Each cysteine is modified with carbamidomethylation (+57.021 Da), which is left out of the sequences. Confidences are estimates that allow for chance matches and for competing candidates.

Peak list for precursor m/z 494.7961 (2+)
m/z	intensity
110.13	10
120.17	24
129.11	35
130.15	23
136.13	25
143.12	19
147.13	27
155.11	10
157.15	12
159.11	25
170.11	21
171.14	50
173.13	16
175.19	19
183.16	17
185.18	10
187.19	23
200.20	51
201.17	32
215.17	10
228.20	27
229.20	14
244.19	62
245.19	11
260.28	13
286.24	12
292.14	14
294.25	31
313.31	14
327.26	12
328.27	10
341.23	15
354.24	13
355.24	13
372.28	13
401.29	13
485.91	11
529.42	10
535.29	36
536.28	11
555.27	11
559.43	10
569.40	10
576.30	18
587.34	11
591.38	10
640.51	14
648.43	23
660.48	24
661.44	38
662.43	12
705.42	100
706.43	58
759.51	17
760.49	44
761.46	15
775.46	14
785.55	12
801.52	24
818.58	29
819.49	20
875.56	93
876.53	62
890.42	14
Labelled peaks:
705.42  y6
875.56  y8
876.53  y8 13C
244.19  y2
706.43  y6 13C
171.14  b2
535.29  y4
129.11  y1-H2O
818.58  y7
147.13  y1
136.13  immonium Y
801.52  y7-NH3
648.43  y5
819.49  y7 13C
143.12  a2
341.23  b4
355.24  y3-NH3
372.28  y3
354.24  y3-H2O
536.28  y4 13C
485.91  precursor-H2O^2
First choice: IGLGLYQPK (confidence 99%)
Calculated mass: 987.5753 Da
Precursor error: +2.4 ppm
Order not shown by the fragments: none

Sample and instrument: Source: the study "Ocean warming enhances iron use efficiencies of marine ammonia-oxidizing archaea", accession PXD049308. organism=Nitrosopumilus maritimus SCM1. Conditions of this sample: strain: SCM1; material: whole cells; medium: trace metal clean medium with 1 mM ammonia. Cleavage enzyme: trypsin. The mass spectrometer used for acquisition was Orbitrap Fusion. Low-resolution MS/MS; allow 0.5 m/z on fragment masses.